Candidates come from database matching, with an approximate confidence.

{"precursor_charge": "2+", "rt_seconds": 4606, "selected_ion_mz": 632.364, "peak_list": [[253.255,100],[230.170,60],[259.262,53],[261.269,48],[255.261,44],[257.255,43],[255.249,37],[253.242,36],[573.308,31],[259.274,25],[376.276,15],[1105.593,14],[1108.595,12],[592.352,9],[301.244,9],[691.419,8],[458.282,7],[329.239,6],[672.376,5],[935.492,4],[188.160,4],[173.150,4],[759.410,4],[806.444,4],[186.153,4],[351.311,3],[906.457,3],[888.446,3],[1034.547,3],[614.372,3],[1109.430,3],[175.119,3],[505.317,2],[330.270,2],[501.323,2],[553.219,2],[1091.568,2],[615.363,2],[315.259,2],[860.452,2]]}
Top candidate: [+229.1629]-VEDVSEK[+229.1629]
Est. probability: 0.99
Elemental formula: C49[13C]8H96N10[15N]2O19; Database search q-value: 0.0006; Neutral mass: 1262.713 Da; Order not shown by the fragments: none
Labelled peaks: 230.17 -> cleaved tag, 573.31 -> b3, 376.28 -> y1, 592.35 -> y3, 301.24 -> a1, 691.42 -> y4, 458.28 -> b2, 329.24 -> b1, 672.38 -> b4, 935.49 -> y6, 759.41 -> b5, 806.44 -> y5, 888.45 -> b6, 505.32 -> y2, 860.45 -> a6

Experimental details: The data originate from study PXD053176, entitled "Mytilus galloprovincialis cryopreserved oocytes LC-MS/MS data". organism=Mytilus galloprovincialis. Sample details: material: oocytes; multiplexed conditions: seawater control, DMSO 1.5 M, ethylene glycol 1.5 M, each cryoprotectant with flash freezing or monitored slow freezing; fraction: 2. Enzyme: trypsin. Note that the instrument was LTQ Orbitrap Elite.